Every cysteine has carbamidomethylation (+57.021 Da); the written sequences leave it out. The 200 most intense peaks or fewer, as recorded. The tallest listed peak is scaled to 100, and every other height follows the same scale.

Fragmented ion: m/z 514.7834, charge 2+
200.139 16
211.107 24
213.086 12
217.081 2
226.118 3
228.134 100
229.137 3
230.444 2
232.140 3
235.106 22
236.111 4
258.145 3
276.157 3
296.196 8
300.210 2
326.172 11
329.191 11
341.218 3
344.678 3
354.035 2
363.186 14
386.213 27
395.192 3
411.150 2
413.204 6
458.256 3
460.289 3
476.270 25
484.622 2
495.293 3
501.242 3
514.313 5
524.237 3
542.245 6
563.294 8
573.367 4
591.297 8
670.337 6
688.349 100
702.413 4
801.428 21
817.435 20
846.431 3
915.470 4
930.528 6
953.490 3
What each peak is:
- y2+, 276.16
- y3+, 363.19
- y4+, 476.27
- y5+, 591.30
- y6+, 688.35
- y6++, 344.68
- y7+, 801.43
- y8+, 915.47
- b2+, 228.13
- b3+, 341.22
- y2-H2O+, 258.15
- y4-H2O+, 458.26
- y6-H2O+, 670.34
- b2-NH3+, 211.11
- a2+, 200.14
- int(PD), 213.09
- int(SE), 217.08
- int(IPD), 326.17
- int(PDLS), 413.20
- int(PDLSE), 542.25
- b2+ isotope, 229.14
Peptide matches:
- LNIPDLSEK (0.99)
Chemical formula: C45H77N11O16
Mass error: -2.7 ppm
Bonds covered: 7 of 8
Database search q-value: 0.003
From protein: Photosystem II extrinsic protein U (psbU, P74765)

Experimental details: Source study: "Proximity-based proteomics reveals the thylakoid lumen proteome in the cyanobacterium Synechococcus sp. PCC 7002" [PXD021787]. Species listed for the study: Synechococcus sp. and Picosynechococcus sp. PCC 7002. The sample: strain: PCC 7002; material: cells; medium: A+ medium, 37 °C, continuous light; treatment: biotin-phenol 2.5 mM 30 min then H2O2 10 mM 1 min (APEX2 labelling); extract: streptavidin enrichment of biotinylated proteins, on-bead trypsin digest. The proteins were cleaved with trypsin. What were the spectra measured on? Q Exactive HF-X. Multiply charged fragments may be listed at their singly charged m/z, since the data were charge-deconvoluted.